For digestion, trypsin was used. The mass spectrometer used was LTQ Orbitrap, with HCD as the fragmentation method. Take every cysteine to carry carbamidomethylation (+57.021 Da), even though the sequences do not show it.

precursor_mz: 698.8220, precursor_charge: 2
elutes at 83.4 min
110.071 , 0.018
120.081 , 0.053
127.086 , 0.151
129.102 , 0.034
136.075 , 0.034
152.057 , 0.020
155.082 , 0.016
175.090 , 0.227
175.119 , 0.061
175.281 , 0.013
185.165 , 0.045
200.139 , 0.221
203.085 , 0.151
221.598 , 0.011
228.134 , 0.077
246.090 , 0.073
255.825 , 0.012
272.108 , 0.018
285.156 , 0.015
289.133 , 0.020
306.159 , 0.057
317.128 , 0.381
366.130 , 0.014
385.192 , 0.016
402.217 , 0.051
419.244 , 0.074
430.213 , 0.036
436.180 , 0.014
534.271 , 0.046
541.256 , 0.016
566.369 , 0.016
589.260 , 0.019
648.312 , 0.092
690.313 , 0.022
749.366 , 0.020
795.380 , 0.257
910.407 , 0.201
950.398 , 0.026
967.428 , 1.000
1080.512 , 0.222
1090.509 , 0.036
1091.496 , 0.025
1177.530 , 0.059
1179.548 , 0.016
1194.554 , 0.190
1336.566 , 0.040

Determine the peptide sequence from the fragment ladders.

The precursor ion (m/z 698.8220, charge 2+) has a neutral mass of 1395.629 Da.

y ions read from the C-terminal end; the starting point is water plus a proton (19.018):
y1 175.119: +156.101 = R
y2 306.159: +131.040 = M
y3 419.244: +113.085 = L/I
y4 534.271: +115.027 = D
y5 648.312: +114.041 = N
y6 795.380: +147.068 = F
y7 910.407: +115.027 = D
y8 967.428: +57.021 = G
y9 1080.512: +113.084 = L/I
y10 1194.554: +114.042 = N
Interval from the last y ion to the full peptide (MH+): 202.08 = possibly A + M, or T + T (order not shown)

b series, read from the N-terminus, starting from a proton (1.007):
b2 203.085: +202.078 = possibly A + M, or D + S, or T + T (order not shown)
b3 317.128: +114.043 = N
b4 430.213: +113.085 = L/I

Result: {202.078}NLGDFNDLMR, incomplete where a mass is shown. L stands for leucine or isoleucine, which have the same mass.

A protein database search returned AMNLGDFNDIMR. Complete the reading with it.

AM weighs 202.078, for the gap of 202.078.
Calculated mass 1395.628 Da; observed 1395.629 Da.

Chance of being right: 0.99
Peaks accounted for: y1 (175.119), y2 (306.159), y3 (419.244), y4 (534.271), y5 (648.312), y6 (795.380), y7 (910.407), y8 (967.428), y9 (1080.512), y10 (1194.554), b2 (203.085), b3 (317.128), b4 (430.213), y3-NH3 (402.217), y8-NH3 (950.398), y10-NH3 (1177.530), a2 (175.090), a3 (289.133), p-NH3++ (690.313), NL-CO internal (200.139), NL internal (228.134), MN internal (246.090), NLG internal (285.156), Imm-F (120.081)